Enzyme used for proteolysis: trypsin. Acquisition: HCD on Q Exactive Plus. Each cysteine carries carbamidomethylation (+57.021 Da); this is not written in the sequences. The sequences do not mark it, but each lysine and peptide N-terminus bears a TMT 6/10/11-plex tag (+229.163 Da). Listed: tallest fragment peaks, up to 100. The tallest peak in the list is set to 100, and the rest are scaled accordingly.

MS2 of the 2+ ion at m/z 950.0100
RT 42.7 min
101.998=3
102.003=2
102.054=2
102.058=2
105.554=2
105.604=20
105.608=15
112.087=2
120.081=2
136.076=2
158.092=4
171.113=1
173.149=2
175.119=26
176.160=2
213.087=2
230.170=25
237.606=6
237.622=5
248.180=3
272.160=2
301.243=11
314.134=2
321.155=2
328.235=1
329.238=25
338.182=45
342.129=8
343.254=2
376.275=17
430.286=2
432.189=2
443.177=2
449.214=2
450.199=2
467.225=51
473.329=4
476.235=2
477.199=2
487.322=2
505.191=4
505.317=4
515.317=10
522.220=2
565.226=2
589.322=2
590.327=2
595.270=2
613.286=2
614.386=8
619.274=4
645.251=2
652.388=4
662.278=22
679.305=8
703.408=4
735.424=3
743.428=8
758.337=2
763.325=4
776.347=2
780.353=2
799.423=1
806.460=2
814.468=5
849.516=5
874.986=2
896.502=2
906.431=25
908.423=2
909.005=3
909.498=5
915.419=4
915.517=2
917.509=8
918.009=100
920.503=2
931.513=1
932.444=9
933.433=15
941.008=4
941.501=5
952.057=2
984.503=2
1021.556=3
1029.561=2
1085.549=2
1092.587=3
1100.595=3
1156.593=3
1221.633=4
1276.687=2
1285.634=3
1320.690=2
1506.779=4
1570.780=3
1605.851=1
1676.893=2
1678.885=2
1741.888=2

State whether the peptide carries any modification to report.
Yes, the peptide bears oxidation on M9.

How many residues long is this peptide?
It has 12 residues.

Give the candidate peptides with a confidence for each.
{"VWVEATNAM[+15.9949]FEK": "very strong, 99%"}

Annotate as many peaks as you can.
376.275,y1
505.317,y2
652.388,y3
799.423,y4
984.503,y6
1085.549,y7
1156.593,y8
1285.634,y9
1570.780,y11
329.238,b1
515.317,b2
614.386,b3
743.428,b4
814.468,b5
915.517,b6
1029.561,b7
1100.595,b8
735.424,y4-CH4SO
806.460,y5-CH4SO
920.503,y6-CH4SO
1021.556,y7-CH4SO
1092.587,y8-CH4SO
1221.633,y9-CH4SO
1506.779,y11-CH4SO
301.243,a1
487.322,a2
918.009,precursor-CH4SO^2+
941.008,precursor-H2O^2+
941.501,precursor-NH3^2+
102.054,immonium E
120.081,immonium F
230.170,tag ion